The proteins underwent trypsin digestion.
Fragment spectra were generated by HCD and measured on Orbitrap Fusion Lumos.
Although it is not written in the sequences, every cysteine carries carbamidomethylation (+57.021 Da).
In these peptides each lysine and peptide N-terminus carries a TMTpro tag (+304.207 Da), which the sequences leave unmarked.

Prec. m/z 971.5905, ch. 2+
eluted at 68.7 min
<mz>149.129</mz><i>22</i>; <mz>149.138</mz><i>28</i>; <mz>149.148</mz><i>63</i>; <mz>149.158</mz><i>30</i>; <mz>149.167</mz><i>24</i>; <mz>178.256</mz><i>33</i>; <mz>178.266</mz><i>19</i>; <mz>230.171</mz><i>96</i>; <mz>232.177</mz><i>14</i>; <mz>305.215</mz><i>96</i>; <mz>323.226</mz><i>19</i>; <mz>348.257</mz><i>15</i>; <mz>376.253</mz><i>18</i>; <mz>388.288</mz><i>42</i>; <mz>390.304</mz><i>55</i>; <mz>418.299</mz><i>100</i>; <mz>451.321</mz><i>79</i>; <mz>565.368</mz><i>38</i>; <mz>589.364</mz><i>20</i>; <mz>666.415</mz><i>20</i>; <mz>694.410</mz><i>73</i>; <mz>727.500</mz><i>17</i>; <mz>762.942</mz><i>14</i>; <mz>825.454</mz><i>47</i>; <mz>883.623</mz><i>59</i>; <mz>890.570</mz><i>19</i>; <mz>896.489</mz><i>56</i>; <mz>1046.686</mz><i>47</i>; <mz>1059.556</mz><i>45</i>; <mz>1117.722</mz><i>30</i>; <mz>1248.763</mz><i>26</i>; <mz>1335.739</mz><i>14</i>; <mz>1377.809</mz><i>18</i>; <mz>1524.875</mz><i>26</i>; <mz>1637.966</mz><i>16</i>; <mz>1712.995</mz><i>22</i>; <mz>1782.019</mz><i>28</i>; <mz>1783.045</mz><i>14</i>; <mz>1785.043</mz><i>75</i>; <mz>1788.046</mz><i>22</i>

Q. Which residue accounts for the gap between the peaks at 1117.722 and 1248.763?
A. They sit 131.041 apart, and that matches methionine (M) (residue mass 131.040).

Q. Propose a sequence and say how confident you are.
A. LFEMAYKK, probability 99%

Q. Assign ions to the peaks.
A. 305.215 tag ion; 390.304 a1; 418.299 b1; 451.321 y1; 565.368 b2; 666.415 a3; 694.410 b3; 762.942 y7^2; 825.454 b4; 883.623 y2; 896.489 b5; 1046.686 y3; 1059.556 b6; 1117.722 y4; 1248.763 y5; 1377.809 y6; 1524.875 y7

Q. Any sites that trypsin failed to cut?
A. Uncut after K7; total 1.

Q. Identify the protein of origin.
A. Stress-70 protein, mitochondrial (Hspa9, P38647), residues 647 to 654.

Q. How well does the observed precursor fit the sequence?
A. Theory gives m/z 971.5862; the error is then +4.4 ppm.